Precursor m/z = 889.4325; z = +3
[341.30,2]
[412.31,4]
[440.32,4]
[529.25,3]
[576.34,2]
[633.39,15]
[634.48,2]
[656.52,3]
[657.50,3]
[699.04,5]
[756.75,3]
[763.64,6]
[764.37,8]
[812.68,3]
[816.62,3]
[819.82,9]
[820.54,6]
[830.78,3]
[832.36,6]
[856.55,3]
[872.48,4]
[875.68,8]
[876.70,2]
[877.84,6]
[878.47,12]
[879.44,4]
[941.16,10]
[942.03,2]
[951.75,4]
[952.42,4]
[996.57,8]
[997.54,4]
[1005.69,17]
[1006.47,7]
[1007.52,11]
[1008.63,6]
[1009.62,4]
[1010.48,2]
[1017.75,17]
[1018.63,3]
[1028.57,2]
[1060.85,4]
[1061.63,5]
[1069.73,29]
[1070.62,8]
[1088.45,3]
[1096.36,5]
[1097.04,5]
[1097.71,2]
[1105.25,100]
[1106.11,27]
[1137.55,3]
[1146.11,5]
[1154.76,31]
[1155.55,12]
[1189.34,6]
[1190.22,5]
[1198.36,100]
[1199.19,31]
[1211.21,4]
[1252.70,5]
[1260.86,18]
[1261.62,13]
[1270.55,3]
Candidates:
* DGVSVAQEIELENKFENMGAQMVK	0.99
Theoretical neutral mass: 2665.2728 Da; Bonds covered: 16 of 23; Neutral mass: 2665.276 Da; Stretches of unproven order: D1-V3, I9-E10, N13-F15, A20-M22
Peaks accounted for: 529.25: b6; 576.34: y5; 633.39: y6; 634.48: y6 iso1; 657.50: b7; 699.04: y12^2+; 763.64: y13^2+; 764.37: y7; 819.82: y14^2+; 875.68: y15-H2O^2+; 878.47: y8; 879.44: y8 iso1; 941.16: y16^2+; 1005.69: y17^2+; 1007.52: y9; 1008.63: y9 iso1; 1017.75: b18^2+; 1028.57: b10; 1069.73: y18^2+; 1105.25: y19^2+; 1137.55: y10-NH3; 1154.76: y20^2+; 1198.36: y21^2+; 1211.21: b22^2+; 1260.86: b23^2+

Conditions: Species listed for the study: Bathymodiolus thermophilus and Bathymodiolus azoricus. Protease used: trypsin. Fragment tolerance: 0.5 m/z.